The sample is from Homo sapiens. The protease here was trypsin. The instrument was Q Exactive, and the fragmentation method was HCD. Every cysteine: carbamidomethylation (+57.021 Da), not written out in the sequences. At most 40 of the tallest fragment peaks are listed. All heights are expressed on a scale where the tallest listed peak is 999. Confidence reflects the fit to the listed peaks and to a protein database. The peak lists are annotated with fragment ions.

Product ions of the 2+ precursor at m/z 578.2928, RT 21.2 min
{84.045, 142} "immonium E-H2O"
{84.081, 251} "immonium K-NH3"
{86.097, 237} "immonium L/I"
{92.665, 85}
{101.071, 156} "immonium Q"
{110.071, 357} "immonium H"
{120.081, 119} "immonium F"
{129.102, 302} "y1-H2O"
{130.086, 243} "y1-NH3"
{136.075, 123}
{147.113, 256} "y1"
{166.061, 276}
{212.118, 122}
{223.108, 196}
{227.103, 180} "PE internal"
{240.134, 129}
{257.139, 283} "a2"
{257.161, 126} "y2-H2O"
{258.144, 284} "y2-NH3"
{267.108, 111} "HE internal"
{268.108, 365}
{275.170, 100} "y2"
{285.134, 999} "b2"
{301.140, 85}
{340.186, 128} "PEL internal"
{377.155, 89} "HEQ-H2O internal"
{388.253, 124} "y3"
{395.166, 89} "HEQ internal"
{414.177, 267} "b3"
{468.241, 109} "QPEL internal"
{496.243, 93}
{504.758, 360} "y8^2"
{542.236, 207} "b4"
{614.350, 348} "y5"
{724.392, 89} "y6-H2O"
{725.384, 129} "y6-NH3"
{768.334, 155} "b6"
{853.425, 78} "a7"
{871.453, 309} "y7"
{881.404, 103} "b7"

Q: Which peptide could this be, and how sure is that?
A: FHEQPELQK [0.99]

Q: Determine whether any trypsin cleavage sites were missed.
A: No missed cleavages.